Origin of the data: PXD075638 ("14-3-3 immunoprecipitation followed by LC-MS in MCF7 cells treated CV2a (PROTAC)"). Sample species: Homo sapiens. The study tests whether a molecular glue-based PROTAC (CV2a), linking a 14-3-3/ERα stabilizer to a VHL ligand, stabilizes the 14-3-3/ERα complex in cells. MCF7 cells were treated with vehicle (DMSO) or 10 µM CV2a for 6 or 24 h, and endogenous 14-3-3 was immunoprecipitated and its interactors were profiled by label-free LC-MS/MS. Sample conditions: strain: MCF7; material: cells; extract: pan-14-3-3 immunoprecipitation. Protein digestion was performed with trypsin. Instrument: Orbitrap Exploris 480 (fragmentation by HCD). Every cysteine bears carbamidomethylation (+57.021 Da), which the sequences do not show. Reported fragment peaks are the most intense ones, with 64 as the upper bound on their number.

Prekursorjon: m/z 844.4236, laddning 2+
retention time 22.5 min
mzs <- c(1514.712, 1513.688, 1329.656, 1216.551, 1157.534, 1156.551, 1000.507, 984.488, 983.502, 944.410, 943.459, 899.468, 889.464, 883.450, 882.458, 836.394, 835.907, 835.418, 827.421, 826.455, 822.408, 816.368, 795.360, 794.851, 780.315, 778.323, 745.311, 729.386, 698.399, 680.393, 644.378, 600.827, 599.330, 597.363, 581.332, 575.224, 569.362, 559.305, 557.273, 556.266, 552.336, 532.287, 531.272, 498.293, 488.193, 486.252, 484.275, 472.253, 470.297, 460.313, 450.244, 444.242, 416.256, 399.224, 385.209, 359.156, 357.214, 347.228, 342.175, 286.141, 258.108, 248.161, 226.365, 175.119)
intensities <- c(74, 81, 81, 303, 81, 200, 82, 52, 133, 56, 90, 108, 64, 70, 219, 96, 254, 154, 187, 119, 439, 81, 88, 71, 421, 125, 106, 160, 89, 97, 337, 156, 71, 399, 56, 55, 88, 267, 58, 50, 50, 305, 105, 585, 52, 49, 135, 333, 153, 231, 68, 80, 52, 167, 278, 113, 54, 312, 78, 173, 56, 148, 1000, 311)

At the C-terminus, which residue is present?
It is arginine (R).

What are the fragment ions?
- y1 +R, 175.12
- y4 +PPY, 532.29
- y8, 899.47
- y8^2, 450.24
- y11^2 +SIT, 600.83
- y13^2 +QE, 729.39
- b3 +TEQ, 359.16
- b4 +E, 488.19
- b5 +S, 575.22
- b11, 1156.55
- y8-17, 882.46
- y9-17, 983.50
- prec-18^2, 835.42
- prec-17^2, 835.91
- internal-SITP, 399.22

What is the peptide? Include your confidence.
* TEQESITPGGRPPYR (confidence 99%)

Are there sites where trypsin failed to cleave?
No site was missed.